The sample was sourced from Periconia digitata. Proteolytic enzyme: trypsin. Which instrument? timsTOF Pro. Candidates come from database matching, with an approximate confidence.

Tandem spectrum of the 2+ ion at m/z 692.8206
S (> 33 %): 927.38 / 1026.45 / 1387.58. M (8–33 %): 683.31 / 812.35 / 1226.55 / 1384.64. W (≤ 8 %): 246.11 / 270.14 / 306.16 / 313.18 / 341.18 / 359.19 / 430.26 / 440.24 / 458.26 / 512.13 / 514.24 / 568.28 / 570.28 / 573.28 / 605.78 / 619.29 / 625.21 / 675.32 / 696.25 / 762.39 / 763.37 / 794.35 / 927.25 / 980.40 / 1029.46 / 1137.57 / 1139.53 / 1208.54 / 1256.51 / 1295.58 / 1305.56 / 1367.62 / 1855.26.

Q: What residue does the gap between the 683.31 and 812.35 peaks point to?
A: A gap of 129.04 fits glutamate (E), residue mass 129.04.

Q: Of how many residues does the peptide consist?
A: A total of 12 residues.

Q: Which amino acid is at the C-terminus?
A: Arginine, written R.

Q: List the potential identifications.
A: ASSLVDEDYVMR
Reliability: 99%
Could also be: none

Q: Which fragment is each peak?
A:
b3	246.11
y2	306.16
b4-18	341.18
b4	359.19
a5	430.26
b5-18	440.24
b5	458.26
y4	568.28
y9^2	570.28
b6	573.28
y5	683.31
y6-18	794.35
y6	812.35
y7	927.38
b9	980.40
y8	1026.45
y9	1139.53
y10-18	1208.54
y10	1226.55
y11-18	1295.58

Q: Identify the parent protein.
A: Carbamoyl phosphate synthase arginine-specific large chain, mitochondrial (PDIGIT_LOCUS4628, A0A9W4U9L6), residues 1107 to 1118.

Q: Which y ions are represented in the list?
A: y2, y4, y5, y6, y7, y8, y9 and y10.

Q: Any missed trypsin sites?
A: None present.

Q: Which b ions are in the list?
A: b3, b4, b5, b6 and b9.